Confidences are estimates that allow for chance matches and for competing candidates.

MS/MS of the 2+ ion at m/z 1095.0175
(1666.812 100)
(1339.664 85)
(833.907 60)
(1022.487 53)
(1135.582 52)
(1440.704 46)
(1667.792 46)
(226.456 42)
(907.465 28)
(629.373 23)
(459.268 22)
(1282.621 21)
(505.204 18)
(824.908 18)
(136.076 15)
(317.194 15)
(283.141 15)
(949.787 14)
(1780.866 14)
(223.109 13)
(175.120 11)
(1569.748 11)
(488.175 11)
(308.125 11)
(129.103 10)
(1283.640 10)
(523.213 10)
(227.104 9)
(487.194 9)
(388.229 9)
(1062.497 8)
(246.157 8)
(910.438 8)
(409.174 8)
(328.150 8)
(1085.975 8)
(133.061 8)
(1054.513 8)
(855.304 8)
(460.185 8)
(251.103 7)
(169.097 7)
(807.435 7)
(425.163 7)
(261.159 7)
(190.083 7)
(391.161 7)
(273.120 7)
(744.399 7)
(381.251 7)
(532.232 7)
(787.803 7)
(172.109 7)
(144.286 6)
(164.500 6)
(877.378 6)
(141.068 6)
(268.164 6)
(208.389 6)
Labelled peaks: 136.08 (immonium Y), 175.12 (y(1)), 223.11 (a(2)), 227.10 (PE internal), 246.16 (y(2)), 251.10 (b(2)), 261.16 (FL internal), 273.12 (GTN internal), 308.13 (b(3)), 317.19 (y(3)), 328.15 (PET internal), 388.23 (y(4)), 391.16 (b(4)-H2O), 409.17 (b(4)), 459.27 (y(5)), 505.20 (b(5)-H2O), 523.21 (b(5)), 629.37 (y(7)), 744.40 (y(8)), 824.91 (y(16)-H2O^2+), 833.91 (y(16)^2+), 907.47 (y(9)), 1022.49 (y(10)), 1135.58 (y(11)), 1282.62 (y(12)), 1339.66 (y(13)), 1440.70 (y(14)), 1569.75 (y(15)), 1666.81 (y(16)), 1780.87 (y(17))
Best candidate: SYGTNPETGFLDYDAVAAAAR (confidence 90%)
Modified residues: none
Chemical formula: C96H141N25O34
Share of listed intensity explained: 70%
Bond coverage: 18 of 20

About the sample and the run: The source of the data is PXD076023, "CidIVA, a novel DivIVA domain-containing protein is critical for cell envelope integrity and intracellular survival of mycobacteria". The proteins were cleaved with trypsin. Fragmentation was carried out by HCD, with orbitrap as the instrument.